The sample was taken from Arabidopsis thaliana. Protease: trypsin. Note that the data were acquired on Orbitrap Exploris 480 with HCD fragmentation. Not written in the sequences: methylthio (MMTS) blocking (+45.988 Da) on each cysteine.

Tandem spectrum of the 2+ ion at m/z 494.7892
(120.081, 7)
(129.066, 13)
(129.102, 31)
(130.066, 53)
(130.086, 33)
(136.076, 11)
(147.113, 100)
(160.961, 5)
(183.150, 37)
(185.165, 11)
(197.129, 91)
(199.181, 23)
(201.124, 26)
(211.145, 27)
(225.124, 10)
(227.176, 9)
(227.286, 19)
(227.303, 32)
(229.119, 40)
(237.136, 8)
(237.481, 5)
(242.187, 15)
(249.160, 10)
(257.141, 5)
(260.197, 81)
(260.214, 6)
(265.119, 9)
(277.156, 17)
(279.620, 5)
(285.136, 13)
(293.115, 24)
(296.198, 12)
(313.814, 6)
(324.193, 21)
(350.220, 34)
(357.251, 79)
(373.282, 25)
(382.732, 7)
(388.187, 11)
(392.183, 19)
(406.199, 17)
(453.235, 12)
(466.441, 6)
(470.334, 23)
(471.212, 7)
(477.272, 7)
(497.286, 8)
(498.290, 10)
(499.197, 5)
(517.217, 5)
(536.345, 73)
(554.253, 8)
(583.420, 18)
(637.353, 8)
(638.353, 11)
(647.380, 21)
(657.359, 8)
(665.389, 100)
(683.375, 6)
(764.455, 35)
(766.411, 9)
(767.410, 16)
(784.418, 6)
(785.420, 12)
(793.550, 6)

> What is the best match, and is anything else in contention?
(pyro)-QIVEYILK, probability 0.99

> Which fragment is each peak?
[(147.113, "y1"), (665.389, "y5"), (197.129, "a2"), (260.197, "y2"), (536.345, "y4"), (229.119, "VE internal"), (764.455, "y6"), (130.086, "y1-17"), (129.102, "y1-18"), (201.124, "VE-28 internal"), (373.282, "y3"), (293.115, "EY internal"), (199.181, "IL-28 internal"), (324.193, "b3"), (647.380, "y5-18"), (392.183, "VEY internal"), (277.156, "YI internal"), (406.199, "EYI internal"), (242.187, "y2-18"), (453.235, "b4"), (296.198, "a3"), (136.076, "imm Y"), (388.187, "EYI-18 internal"), (249.160, "YI-28 internal"), (225.124, "b2"), (265.119, "EY-28 internal"), (227.176, "IL internal"), (382.732, "y6^2")]

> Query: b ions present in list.
b2, b3 and b4.

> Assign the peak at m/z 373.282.
At m/z 373.282 the ion is y3, which denotes the last 3 residues (ILK), charge 1+.

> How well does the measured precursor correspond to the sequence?
Taking 494.7893 as the calculated m/z, the error equals -0.2 ppm.